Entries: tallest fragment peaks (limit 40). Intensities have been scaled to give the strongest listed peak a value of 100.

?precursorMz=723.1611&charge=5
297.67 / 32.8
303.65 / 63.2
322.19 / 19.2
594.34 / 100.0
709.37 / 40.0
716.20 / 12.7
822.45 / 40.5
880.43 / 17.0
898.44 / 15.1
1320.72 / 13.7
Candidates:
1. ALHDNFSIKEGLM(ox)TTIHAYTGDQMVLDGPHRK	low
2. ALHDNFSIKEGLMTTIHAYTGDQM(ox)VLDGPHRK	very low
Measured neutral mass: 3610.769 Da
Identified fragments, assuming the first: y5++ at 297.67, b3 at 322.19, y5 at 594.34, y6 at 709.37, y7 at 822.45, b8-H2O at 880.43, b8 at 898.44

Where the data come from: Biological source: Streptococcus mutans serotype C. The sample: material: cytoplasmic membrane; medium: Terleckyj defined medium; genotype: sfp deletion. Protein cleavage by trypsin. Run on Q Exactive HF.